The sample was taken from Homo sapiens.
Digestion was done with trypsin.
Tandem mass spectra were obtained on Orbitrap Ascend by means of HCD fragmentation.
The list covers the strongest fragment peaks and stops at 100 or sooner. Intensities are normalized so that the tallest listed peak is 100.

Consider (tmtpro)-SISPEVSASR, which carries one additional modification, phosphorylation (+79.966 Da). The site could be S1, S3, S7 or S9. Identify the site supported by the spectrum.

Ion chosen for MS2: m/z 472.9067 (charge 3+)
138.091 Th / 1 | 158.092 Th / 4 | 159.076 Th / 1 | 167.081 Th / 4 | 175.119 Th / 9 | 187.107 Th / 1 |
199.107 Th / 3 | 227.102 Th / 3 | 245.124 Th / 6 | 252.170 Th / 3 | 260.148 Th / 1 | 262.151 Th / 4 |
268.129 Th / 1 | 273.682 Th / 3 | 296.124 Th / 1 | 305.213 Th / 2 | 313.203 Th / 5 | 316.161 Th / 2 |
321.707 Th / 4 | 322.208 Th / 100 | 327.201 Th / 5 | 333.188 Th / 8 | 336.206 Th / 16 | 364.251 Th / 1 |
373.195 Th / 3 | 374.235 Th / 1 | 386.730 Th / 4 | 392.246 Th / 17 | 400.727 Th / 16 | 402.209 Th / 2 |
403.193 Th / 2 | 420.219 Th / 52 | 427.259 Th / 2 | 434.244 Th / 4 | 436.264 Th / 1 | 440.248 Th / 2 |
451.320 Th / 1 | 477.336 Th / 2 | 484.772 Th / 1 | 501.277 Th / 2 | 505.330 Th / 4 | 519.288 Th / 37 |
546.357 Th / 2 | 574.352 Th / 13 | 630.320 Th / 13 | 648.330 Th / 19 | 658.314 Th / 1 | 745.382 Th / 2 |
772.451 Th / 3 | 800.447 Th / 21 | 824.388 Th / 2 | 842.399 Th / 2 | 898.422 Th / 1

It is S3, and not S1, that fits b1 at 392.246 and b2 at 505.330. Evidence: y4 at 420.219, y5 at 519.288 and y6 at 648.330. Fits S3. Does not fit S7. S3 fits y4 at 420.219, y5 at 519.288 and y6 at 648.330; the alternative, S9, fails to. The position is S3, as in (tmtpro)-SIS(ph)PEVSASR.

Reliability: almost certain
Peak annotations:
mz,ion
175.119,y1
262.151,y2
333.188,y3
420.219,y4
519.288,y5
260.148,y5++
648.330,y6
745.382,y7
373.195,y7++
392.246,b1
505.330,b2
898.422,b5
158.092,y1-NH3
245.124,y2-NH3
316.161,y3-NH3
402.209,y4-H2O
403.193,y4-NH3
501.277,y5-H2O
630.320,y6-H2O
574.352,b3-H3PO4
800.447,b5-H3PO4
364.251,a1
477.336,a2
440.248,precursor-H3PO4+++
159.076,int(SA)
187.107,int(VS)
199.107,int(PE-CO)
227.102,int(PE)
305.213,tag ion